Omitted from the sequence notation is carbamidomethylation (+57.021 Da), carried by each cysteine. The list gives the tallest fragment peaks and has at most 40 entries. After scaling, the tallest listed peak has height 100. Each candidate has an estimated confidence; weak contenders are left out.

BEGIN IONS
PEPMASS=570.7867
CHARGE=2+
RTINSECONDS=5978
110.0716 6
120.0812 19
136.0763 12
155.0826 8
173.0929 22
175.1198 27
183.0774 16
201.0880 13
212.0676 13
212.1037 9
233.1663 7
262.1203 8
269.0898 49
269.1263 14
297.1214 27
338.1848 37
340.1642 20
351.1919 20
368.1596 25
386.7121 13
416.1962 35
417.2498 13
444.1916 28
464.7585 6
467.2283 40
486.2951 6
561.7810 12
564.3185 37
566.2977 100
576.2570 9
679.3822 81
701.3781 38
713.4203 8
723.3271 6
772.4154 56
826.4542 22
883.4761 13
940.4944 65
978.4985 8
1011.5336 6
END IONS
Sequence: EAGGFIVEYR
Probability: 0.99
Modified residues: none | Formula: C52H77N13O16 | Precursor mass error: -2.0 ppm | Backbone bonds with an ion: 9 of 9 | Organism: Caenorhabditis elegans
Fragment matches: 175.1198 is y1 | 338.1848 is y2 | 467.2283 is y3 | 566.2977 is y4 | 679.3822 is y5 | 826.4542 is y6 | 883.4761 is y7 | 940.4944 is y8 | 1011.5336 is y9 | 201.0880 is b2 | 183.0774 is b2-H2O | 297.1214 is b4-H2O | 444.1916 is b5-H2O | 173.0929 is a2 | 561.7810 is precursor-H2O(2+) | 262.1203 is internal-GGF | 417.2498 is internal-GFIV | 120.0812 is imm F | 136.0763 is imm Y

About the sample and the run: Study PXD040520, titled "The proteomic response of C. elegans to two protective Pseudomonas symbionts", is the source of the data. The sample was obtained from Caenorhabditis elegans. Sample conditions: material: whole body; genotype: wild type; treatment: Pseudomonas lurida MYb11; time: 12 h post L4 (young adult); medium: peptone-free medium plates. Proteolysis was carried out with trypsin. Data were collected with HCD fragmentation on Orbitrap Fusion Lumos.